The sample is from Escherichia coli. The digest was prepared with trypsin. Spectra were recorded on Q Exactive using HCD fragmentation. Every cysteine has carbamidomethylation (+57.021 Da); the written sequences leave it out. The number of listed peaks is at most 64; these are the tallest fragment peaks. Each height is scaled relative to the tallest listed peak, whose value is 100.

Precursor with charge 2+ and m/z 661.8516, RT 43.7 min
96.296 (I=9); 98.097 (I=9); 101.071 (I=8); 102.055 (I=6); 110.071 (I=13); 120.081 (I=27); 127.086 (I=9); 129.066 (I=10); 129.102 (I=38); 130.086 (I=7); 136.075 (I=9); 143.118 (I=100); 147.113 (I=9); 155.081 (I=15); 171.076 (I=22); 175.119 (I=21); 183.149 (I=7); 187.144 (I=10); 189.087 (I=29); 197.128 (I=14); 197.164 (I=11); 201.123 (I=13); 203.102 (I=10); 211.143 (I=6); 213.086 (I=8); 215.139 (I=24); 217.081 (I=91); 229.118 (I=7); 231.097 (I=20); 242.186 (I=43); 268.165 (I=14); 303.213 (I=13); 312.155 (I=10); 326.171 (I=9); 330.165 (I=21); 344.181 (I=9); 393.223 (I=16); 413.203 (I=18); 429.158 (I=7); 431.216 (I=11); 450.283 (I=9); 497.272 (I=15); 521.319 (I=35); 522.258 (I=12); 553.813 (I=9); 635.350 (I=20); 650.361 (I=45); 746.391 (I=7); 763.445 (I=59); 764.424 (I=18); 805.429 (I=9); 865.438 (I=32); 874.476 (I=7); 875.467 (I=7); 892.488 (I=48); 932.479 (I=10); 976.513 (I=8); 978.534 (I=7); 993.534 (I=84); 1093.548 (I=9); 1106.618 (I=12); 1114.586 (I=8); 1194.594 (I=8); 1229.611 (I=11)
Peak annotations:
- 147.113: y1
- 303.213: y2
- 450.283: y3
- 521.319: y4
- 650.361: y5
- 763.445: y6
- 892.488: y7
- 993.534: y8
- 497.272: y8^2
- 1106.618: y9
- 553.813: y9^2
- 217.081: b2
- 330.165: b3
- 431.216: b4
- 129.102: y1-H2O
- 130.086: y1-NH3
- 874.476: y7-H2O
- 875.467: y7-NH3
- 976.513: y8-NH3
- 312.155: b3-H2O
- 413.203: b4-H2O
- 189.087: a2
- 187.144: internal-IT-CO
- 197.128: internal-IT-H2O
- 201.123: internal-DI-CO
- 203.102: internal-TE-CO
- 213.086: internal-TE-H2O
- 215.139: internal-IT
- 229.118: internal-DI
- 231.097: internal-TE
- 326.171: internal-ITE-H2O
- 344.181: internal-ITE
- 102.055: Imm-E
- 120.081: Imm-F
Putative peptide: TDITELEAFRK, 0.99
Modified residues: none | Intensity explained: 61% | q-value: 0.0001 | Protein's organism: Escherichia coli | Stretches of unproven order: T1-D2